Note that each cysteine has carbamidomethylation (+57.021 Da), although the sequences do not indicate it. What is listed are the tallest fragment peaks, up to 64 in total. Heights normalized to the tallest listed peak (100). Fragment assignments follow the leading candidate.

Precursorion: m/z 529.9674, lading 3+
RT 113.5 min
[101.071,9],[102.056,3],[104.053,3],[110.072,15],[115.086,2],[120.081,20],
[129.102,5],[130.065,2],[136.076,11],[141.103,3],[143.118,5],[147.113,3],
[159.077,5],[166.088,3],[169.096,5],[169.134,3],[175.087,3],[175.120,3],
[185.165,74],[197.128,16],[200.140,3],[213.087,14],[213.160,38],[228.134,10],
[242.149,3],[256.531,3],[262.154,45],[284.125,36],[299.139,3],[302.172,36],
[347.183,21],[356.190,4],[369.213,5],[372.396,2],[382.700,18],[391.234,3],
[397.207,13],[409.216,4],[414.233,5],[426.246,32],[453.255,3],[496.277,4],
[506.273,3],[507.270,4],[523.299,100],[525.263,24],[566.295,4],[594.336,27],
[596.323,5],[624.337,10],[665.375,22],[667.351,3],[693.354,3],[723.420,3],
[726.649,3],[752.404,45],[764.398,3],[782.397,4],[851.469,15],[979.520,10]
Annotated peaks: 523.299: y5; 185.165: a2; 262.154: y5^2+; 752.404: y8; 213.160: b2; 284.125: internal PDA; 426.246: y4; 594.336: y6; 525.263: internal PDALQ; 665.375: y7; 851.469: y9; 213.087: internal PD; 397.207: internal LPDA; 624.337: internal PDALQV; 228.134: internal QV; 101.071: imm(Q); 159.077: internal SA; 169.096: internal AP; 496.277: b5; 409.216: y4-NH3; 506.273: y5-NH3; 200.140: internal QV-CO; 141.103: internal AP-CO; 242.149: internal LQ; 175.120: y1
Best hit: VLPDALQVSAAPPGPR
ID confidence: 0.99
Monoisotopic mass: 1586.8780 Da
Explained intensity: 70%
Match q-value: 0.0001

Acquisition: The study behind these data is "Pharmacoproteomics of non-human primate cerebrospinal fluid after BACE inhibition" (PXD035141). Sample species: Macaca mulatta. Pharmacoproteomics of rhesus macaque cerebrospinal fluid after a single oral dose of the BACE inhibitor MBI-4 or vehicle, to find in vivo BACE1 substrates. CSF was sampled before dosing and at 12 and 24 h after dosing, with three animals per dose level. The sample: material: cerebrospinal fluid. Enzyme used for proteolysis: trypsin. The peptide ions were fragmented by HCD; the mass spectrometer was Q Exactive.